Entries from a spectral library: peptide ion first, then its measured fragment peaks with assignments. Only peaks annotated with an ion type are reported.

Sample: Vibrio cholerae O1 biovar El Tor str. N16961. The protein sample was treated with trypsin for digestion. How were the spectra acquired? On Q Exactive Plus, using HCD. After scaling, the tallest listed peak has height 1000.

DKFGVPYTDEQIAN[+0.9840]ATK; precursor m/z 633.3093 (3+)
picco 101.071: 155 (immonium Q)
picco 120.080: 648 (immonium F)
picco 129.102: 566 (y1-H2O)
picco 130.086: 170 (y1-NH3)
picco 136.075: 420 (immonium Y)
picco 147.112: 299 (y1)
picco 226.118: 262 (b2-H2O)
picco 244.128: 166 (b2)
picco 248.160: 276 (y2)
picco 319.196: 351 (y3)
picco 391.195: 174 (b3)
picco 434.222: 606 (y4)
picco 477.194: 262 (internal PYTD)
picco 505.260: 1000 (y5)
picco 519.290: 208 (a5)
picco 547.286: 858 (b5)
picco 618.343: 553 (y6)
picco 644.338: 387 (b6)
picco 729.376: 224 (y7-NH3)
picco 746.404: 205 (y7)
picco 807.401: 177 (b7)
picco 875.445: 167 (y8)
picco 990.473: 241 (y9)
picco 1091.521: 300 (y10)
Estimated probability: 0.99

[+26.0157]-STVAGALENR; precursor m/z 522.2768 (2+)
picco 158.091: 24 (y1-NH3)
picco 173.128: 236 (internal TV-CO)
picco 175.118: 84 (y1)
picco 187.107: 374 (a2)
picco 197.091: 225 (b2-H2O)
picco 201.123: 69 (internal TV)
picco 215.101: 369 (b2)
picco 228.133: 72 (internal VAG)
picco 242.149: 28 (internal GAL)
picco 243.133: 30 (internal LE)
picco 286.174: 49 (a3)
picco 296.159: 260 (b3-H2O)
picco 314.168: 82 (b3)
picco 329.180: 24 (internal TVAG)
picco 356.689: 64 (y7-H2O(2+))
picco 424.217: 14 (b5-H2O)
picco 457.238: 14 (y9-NH3(2+))
picco 584.312: 87 (y5-H2O)
picco 585.297: 79 (y5-NH3)
picco 602.322: 433 (y5)
picco 712.372: 140 (y7-H2O)
picco 713.355: 295 (y7-NH3)
picco 730.381: 1000 (y7)
picco 930.494: 25 (y9)
Estimated probability: 0.85

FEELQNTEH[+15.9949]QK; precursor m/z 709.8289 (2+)
picco 101.071: 115 (immonium Q)
picco 102.055: 144 (immonium E)
picco 110.071: 298 (immonium H)
picco 120.080: 792 (immonium F)
picco 129.102: 181 (y1-H2O)
picco 130.086: 88 (y1-NH3)
picco 147.112: 132 (y1)
picco 242.150: 87 (internal LQ)
picco 249.122: 840 (a2)
picco 258.145: 100 (y2-NH3)
picco 259.089: 106 (internal EE)
picco 275.172: 77 (y2)
picco 277.117: 1000 (b2)
picco 372.178: 69 (internal EEL)
picco 378.166: 34 (a3)
picco 388.151: 72 (b3-H2O)
picco 406.159: 659 (b3)
picco 411.199: 161 (y3-NH3)
picco 428.223: 258 (y3)
picco 519.243: 137 (b4)
picco 539.257: 35 (y4-H2O)
picco 557.266: 214 (y4)
picco 640.303: 38 (y5-H2O)
picco 658.312: 369 (y5)
picco 754.344: 134 (y6-H2O)
picco 755.333: 204 (y6-NH3)
picco 772.355: 642 (y6)
picco 882.405: 214 (y7-H2O)
picco 883.388: 502 (y7-NH3)
picco 900.413: 333 (y7)
picco 1013.500: 381 (y8)
picco 1124.528: 135 (y9-H2O)
picco 1125.517: 125 (y9-NH3)
picco 1142.539: 338 (y9)
Estimated probability: 0.90

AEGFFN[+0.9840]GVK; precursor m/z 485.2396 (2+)
picco 102.055: 486 (immonium E)
picco 120.081: 1000 (immonium F)
picco 129.102: 811 (y1-H2O)
picco 130.086: 233 (y1-NH3)
picco 147.113: 385 (y1)
picco 173.092: 827 (a2)
picco 201.087: 347 (b2)
picco 246.180: 64 (y2)
picco 258.108: 64 (b3)
picco 303.202: 334 (y3)
picco 418.229: 305 (y4)
picco 565.296: 313 (y5)
picco 712.358: 60 (y6)
picco 769.389: 687 (y7)
Estimated probability: 0.99